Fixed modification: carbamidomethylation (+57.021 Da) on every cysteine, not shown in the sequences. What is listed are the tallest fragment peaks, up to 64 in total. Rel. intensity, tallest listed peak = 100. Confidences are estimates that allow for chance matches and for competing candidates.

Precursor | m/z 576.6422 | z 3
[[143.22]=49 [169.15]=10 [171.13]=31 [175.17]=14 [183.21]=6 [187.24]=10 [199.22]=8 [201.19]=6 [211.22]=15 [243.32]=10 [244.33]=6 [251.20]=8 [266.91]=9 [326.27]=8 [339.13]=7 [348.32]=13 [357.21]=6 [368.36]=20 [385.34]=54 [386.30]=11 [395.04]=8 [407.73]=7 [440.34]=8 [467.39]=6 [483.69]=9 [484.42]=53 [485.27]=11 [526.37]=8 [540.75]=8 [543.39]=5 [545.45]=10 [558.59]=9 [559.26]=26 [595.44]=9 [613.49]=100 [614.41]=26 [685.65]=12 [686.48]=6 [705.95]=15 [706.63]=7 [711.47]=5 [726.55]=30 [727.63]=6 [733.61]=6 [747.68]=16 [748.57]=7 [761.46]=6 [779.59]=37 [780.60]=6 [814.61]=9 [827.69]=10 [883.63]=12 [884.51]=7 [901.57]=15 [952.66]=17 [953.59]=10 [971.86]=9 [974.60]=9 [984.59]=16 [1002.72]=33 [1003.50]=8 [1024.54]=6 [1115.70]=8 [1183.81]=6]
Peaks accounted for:
  175.17 y1
  385.34 y3
  484.42 y4
  613.49 y5
  726.55 y6
  827.69 y7
  1183.81 y11
  705.95 y13²⁺
  779.59 y14²⁺
  171.13 b2
  545.45 b5
  814.61 b8
  407.73 b8²⁺
  901.57 b9
  1002.72 b10
  1115.70 b11
  558.59 b11²⁺
  368.36 y3-NH3
  467.39 y4-NH3
  595.44 y5-H2O
  984.59 b10-H2O
  143.22 a2
  386.30 y3+i
  485.27 y4+i
  614.41 y5+i
  727.63 y6+i
Hits:
  GLM[Oxidation]ARPDGSTIEVPIR (high, 99%)
Precursor error: +0.7 ppm | Matched intensity: 63% | Bond coverage: 10 of 15

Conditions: The sample was digested using trypsin. Note that fragmentation was by HCD. Fragment m/z values are accurate only to about 0.5.